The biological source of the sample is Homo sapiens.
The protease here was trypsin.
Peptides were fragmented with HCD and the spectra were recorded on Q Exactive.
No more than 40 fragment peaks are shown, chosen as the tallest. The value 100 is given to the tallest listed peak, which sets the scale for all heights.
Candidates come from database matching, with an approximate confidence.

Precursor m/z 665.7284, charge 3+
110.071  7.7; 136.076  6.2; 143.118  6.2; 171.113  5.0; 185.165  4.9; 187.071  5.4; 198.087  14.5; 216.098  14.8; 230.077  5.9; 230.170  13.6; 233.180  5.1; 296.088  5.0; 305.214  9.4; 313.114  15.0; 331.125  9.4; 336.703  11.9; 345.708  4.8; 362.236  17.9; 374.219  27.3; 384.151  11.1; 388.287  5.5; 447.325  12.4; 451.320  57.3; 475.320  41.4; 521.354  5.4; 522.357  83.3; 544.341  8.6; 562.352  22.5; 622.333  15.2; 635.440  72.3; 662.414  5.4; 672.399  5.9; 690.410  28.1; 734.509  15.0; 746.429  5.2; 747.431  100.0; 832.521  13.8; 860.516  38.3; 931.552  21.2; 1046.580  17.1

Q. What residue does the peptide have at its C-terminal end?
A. K, lysine.

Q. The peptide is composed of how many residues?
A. 14 residues in total.

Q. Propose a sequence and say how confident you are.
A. (+304.21)-GISQGLADNTVIAK(+304.21) (prob. 99%)

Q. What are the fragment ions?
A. y1 451.32, y2 522.36, y3 635.44, y4 734.51, b1 362.24, b2 475.32, b3 562.35, b4 690.41, b5 747.43, b6 860.52, b7 931.55, b8 1046.58, b3-H2O 544.34, b4-H2O 672.40, a2 447.33, a4 662.41, a6 832.52, GL-CO internal 143.12, GL internal 171.11, AD internal 187.07, SQ-H2O internal 198.09, SQ internal 216.10, DN internal 230.08, DNT-H2O internal 313.11, DNT internal 331.13, intact tag 305.21